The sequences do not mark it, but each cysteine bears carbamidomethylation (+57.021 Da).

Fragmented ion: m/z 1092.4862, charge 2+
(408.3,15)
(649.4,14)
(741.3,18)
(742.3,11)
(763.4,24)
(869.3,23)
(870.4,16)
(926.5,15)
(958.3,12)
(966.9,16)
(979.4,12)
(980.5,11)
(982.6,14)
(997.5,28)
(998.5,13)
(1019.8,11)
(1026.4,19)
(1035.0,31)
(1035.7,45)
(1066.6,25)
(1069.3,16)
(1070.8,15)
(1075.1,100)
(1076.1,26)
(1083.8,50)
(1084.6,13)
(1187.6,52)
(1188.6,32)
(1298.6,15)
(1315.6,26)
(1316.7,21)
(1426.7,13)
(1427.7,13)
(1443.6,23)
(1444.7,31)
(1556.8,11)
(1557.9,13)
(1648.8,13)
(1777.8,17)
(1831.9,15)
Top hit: NHTCN[+0.9840]LQQTCYNLQGGFK
Conf.: moderate, 65%
Competing matches: N[+0.9840]HTCNLQQTCYNLQGGFK (very weak, 30%)
The fragments leave the site open.
Ion assignments for the leading candidate: y4 408.3; y6 649.4; b6 741.3; y7 763.4; b7 869.3; b7 M+1 870.4; y8 926.5; y16++ 966.9; b8-H2O 979.4; b8 997.5; b8 M+1 998.5; y17-H2O++ 1026.4; y17++ 1035.7; precursor-H2O++ 1083.8; y10 1187.6; y10 M+1 1188.6; y11-NH3 1298.6; y11 1315.6; y11 M+1 1316.7; y12-NH3 1426.7; y12-NH3 M+1 1427.7; y12 1443.6; y13 1556.8; y13 M+1 1557.9; b13 1648.8; y15 1831.9

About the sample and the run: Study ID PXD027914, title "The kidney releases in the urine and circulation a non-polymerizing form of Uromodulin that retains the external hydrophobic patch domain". Species sampled: Homo sapiens. Recorded for this sample: method: Orbitrap Fusion Lumos, trypsin digest, CID. Proteins were subjected to digestion with trypsin. Fragmentation used: CID. The fragment scans are low resolution (about ±0.5 m/z).